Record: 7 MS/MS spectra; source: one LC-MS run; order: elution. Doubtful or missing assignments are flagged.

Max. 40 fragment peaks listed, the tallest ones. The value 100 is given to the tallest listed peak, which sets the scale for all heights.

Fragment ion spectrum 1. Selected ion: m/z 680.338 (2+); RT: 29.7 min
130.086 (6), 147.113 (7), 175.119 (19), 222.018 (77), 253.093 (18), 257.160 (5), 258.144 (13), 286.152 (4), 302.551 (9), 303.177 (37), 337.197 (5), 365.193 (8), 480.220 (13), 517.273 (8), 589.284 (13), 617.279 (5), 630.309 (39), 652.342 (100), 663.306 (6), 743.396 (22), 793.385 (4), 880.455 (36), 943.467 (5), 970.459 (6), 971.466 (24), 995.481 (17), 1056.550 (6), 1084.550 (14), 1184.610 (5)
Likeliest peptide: GGIHDHIGGGFHR, 90%
Elemental formula: C59H86N22O16
Monoisotopic mass: 1358.6592 Da
Backbone bonds with an ion: 5 of 12
Precursor neutral mass: 1358.661 Da
Peaks accounted for:
ion	m/z
y1	175.119
y6	630.309
y7	743.396
y8	880.455
y9	995.481
b4	365.193
b5	480.220
b6	617.279
a4	337.197
a6	589.284

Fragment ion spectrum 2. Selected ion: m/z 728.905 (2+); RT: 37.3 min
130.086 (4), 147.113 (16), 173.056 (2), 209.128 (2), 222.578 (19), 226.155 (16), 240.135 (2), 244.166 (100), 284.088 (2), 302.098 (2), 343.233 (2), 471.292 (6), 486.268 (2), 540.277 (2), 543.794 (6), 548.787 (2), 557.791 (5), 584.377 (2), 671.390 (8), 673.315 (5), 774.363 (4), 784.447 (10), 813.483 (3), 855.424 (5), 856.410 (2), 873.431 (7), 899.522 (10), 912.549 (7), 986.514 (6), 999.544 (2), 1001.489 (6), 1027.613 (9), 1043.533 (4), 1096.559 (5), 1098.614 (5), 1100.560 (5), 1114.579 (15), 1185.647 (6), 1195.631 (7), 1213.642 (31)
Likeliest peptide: unknown
Precursor neutral mass: 1455.795 Da

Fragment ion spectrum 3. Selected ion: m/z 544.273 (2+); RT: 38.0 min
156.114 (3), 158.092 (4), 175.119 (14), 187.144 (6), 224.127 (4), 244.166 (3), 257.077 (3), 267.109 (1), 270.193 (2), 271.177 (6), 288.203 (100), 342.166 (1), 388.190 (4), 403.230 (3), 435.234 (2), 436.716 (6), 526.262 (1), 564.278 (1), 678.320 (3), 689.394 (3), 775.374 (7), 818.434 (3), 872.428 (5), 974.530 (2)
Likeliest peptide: unidentified
Precursor neutral mass: 1086.531 Da

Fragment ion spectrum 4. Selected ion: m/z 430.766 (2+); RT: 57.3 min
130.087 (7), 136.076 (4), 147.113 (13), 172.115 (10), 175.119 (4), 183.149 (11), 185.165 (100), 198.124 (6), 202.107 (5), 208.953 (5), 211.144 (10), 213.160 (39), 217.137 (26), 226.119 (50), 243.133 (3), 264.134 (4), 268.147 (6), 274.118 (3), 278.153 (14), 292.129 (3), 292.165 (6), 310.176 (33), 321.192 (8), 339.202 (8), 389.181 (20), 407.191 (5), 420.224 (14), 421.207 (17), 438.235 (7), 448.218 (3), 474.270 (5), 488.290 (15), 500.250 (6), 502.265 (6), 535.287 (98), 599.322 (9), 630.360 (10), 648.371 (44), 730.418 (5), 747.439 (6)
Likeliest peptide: LVLPQYK, 98%
Elemental formula: C42H69N9O10
Monoisotopic mass: 859.5167 Da
Backbone bonds with an ion: 6 of 6
Precursor neutral mass: 859.517 Da
Peaks accounted for:
ion	m/z
y1	147.113
y2	310.176
y3	438.235
y4	535.287
y4^2	268.147
y5	648.371
y6	747.439
b2	213.160
y1-NH3	130.087
y2-H2O	292.165
y3-H2O	420.224
y3-NH3	421.207
y6-NH3	730.418
a2	185.165
internal LP-CO	183.149
internal PQ-CO	198.124
internal LP	211.144
internal PQ	226.119
internal QY-CO	264.134
internal QY	292.129
internal LPQ	339.202
internal PQY	389.181
internal LPQY	502.265
imm(Y)	136.076

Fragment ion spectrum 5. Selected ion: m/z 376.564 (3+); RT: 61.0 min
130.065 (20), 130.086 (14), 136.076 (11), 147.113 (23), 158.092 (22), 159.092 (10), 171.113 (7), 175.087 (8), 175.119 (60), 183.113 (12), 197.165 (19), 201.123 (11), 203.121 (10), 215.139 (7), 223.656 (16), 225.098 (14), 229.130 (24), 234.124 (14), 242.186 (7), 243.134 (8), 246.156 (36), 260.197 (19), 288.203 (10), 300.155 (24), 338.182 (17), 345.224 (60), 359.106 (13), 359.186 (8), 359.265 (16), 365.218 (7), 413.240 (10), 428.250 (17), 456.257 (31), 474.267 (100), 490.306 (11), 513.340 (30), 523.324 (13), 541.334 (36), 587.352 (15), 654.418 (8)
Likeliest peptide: KLGELLEVAR, 80% or KLADLLEVAR, 20%
Different peptides fit this precursor.
Precursor neutral mass: 1126.670 Da
Peaks accounted for (best match):
ion	m/z
y1	175.119
y2	246.156
y3	345.224
y4	474.267
y5	587.352
b2	242.186
b4	428.250
b5	541.334
b6	654.418
y1-NH3	158.092
y2-NH3	229.130
y4-H2O	456.257
b5-H2O	523.324
a5	513.340
internal LG	171.113
internal EL-CO	215.139
internal EL	243.134
internal LGE	300.155
internal LGEL	413.240

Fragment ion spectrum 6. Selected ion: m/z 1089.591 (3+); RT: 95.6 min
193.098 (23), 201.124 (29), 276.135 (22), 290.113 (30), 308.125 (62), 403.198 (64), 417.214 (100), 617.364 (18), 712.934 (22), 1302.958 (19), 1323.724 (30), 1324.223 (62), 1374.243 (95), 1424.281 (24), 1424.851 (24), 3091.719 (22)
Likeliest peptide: GYSLVTGGTENHLVLWDLRPLGLTGNKVEK, 60%
Precursor neutral mass: 3265.751 Da
Peaks accounted for:
ion	m/z
y5	617.364
y13	1424.851
y13^2	712.934
y24^2	1323.724
y25^2	1374.243
b3	308.125
b3-H2O	290.113
b4-H2O	403.198
a2	193.098
internal SL	201.124
y24^2 M+1	1324.223

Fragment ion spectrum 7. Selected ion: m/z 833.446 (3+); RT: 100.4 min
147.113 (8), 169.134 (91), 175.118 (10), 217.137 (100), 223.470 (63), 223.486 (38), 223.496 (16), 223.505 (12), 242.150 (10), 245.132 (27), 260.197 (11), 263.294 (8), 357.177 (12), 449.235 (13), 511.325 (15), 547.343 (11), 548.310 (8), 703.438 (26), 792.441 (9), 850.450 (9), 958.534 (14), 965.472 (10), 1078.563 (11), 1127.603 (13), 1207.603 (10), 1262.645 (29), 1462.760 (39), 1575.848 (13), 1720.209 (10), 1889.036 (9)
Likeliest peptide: IMATNGVVHLTVSDDLEGVSSILK, 90%
Elemental formula: C108H184N28O37S
Monoisotopic mass: 2497.3098 Da
Backbone bonds with an ion: 8 of 23
Precursor neutral mass: 2497.316 Da
Peaks accounted for:
ion	m/z
y1	147.113
y2	260.197
y5	547.343
y7	703.438
y12	1262.645
y14	1462.760
y15	1575.848
y22^2	1127.603
b2	245.132
a2	217.137

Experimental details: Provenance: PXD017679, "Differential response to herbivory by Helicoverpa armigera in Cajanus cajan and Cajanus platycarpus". Sample species: Cajanus cajan. Experimental condition: material: leaf. Digestion of the proteins employed trypsin. Instrument for these spectra: Q Exactive HF.